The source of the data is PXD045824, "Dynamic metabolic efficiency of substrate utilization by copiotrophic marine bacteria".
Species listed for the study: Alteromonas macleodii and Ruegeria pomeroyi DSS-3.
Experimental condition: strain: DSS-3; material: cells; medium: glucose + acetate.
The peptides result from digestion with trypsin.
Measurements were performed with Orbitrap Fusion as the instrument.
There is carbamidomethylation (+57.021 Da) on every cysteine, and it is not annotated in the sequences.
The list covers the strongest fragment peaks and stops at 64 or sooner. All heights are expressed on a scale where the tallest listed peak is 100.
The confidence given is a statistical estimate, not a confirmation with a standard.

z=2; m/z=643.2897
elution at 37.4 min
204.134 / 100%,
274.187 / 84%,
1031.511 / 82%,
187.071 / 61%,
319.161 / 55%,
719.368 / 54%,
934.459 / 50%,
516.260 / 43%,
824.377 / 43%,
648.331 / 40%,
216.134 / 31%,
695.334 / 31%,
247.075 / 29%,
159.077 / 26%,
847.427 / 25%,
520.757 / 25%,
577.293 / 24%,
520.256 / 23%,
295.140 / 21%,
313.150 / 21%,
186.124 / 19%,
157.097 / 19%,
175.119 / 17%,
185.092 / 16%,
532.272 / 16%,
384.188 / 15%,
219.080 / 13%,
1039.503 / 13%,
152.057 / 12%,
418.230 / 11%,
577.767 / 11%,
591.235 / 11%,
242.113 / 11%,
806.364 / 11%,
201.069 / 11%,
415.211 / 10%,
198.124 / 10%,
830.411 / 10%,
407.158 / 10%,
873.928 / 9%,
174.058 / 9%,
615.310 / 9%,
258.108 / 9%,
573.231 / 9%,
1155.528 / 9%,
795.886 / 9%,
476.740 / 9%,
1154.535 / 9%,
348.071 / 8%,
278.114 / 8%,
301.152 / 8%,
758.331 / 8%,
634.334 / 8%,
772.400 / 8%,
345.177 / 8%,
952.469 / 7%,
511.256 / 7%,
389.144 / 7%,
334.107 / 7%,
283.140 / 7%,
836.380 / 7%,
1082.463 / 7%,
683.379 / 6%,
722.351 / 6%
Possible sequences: {"MDSKEYNVDGK": "99%"}
Precursor mass error: -0.6 ppm; Matched intensity: 40%; Precursor neutral mass: 1284.565 Da; Order not shown by the fragments: G10-K11
Interpreted peaks:
204.134: y2
319.161: y3
934.459: y8-H2O
824.377: y7
695.334: y6
247.075: b2
520.757: y9(2+) 13C
520.256: y9(2+)
186.124: y2-H2O
532.272: y5
219.080: a2
1039.503: y9
418.230: y4
577.767: y10(2+)
806.364: y7-H2O
407.158: internal EYN
573.231: b5-H2O
476.740: y8(2+)
1154.535: y10
301.152: y3-H2O
345.177: internal SKE
952.469: y8
511.256: y9-H2O(2+)
389.144: internal EYN-H2O
334.107: b3